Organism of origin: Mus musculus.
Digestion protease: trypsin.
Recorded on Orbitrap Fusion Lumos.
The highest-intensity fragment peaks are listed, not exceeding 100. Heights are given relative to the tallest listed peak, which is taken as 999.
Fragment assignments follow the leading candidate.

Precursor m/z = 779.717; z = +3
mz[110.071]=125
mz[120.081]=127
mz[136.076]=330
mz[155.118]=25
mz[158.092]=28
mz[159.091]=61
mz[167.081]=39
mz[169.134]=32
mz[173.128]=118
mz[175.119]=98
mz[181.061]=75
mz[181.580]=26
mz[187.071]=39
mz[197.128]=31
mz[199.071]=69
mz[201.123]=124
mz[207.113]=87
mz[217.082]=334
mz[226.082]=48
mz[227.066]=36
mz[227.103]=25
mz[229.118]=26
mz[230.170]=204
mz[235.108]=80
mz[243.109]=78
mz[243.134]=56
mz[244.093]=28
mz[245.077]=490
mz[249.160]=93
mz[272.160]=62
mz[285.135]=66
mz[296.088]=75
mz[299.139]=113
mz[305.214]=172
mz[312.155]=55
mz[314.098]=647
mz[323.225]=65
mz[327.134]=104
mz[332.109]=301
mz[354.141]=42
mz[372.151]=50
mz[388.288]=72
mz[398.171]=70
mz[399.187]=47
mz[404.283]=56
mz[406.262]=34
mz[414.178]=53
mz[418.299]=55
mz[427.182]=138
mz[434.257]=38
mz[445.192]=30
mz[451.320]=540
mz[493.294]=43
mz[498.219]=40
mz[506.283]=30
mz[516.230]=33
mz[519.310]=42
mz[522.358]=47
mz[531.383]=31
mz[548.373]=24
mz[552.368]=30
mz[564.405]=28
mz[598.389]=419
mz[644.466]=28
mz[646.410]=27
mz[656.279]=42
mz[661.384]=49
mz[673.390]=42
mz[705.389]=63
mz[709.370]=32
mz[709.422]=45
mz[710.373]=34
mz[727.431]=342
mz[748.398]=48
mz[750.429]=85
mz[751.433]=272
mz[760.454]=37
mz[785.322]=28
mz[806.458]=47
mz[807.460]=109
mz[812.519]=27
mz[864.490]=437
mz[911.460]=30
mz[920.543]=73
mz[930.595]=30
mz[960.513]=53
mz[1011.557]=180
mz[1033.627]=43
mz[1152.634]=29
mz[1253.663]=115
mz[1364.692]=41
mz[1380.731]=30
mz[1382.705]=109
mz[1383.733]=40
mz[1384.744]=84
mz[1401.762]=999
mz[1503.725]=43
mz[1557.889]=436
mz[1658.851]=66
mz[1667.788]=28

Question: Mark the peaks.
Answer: 110.071 immonium H, 120.081 immonium F, 136.076 immonium Y, 173.128 int(SL-CO), 201.123 int(SL), 207.113 int(AY-CO), 217.082 a2, 226.082 int(EN-H2O), 227.066 b2-H2O, 235.108 int(AY), 243.109 int(NQ), 243.134 int(IE), 244.093 int(EN), 245.077 b2, 272.160 int(SLA), 285.135 int(FH), 299.139 int(YY-CO), 305.214 cleaved tag, 314.098 b3-H2O, 327.134 int(YY), 332.109 b3, 354.141 int(ENQ-H2O), 372.151 int(ENQ), 398.171 int(AYY), 414.178 int(FHE), 427.182 b4-H2O, 445.192 b4, 451.320 y1, 498.219 b5-H2O, 506.283 y5(2+), 516.230 b5, 598.389 y2, 709.422 y3-H2O, 727.431 y3, 748.398 y9(2+), 864.490 y4, 911.460 y11(2+), 1011.557 y5, 1253.663 y7, 1364.692 y8-H2O, 1382.705 y8, 1658.851 y10

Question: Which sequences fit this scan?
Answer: DESLAYYIENQFHEFK(tmtpro)
Confidence: 99%
Could also be: none close

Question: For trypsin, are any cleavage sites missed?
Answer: None present.

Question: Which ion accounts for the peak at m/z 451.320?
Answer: The ion y1 gives the peak at m/z 451.320; it corresponds to the last residue (K), charge 1+.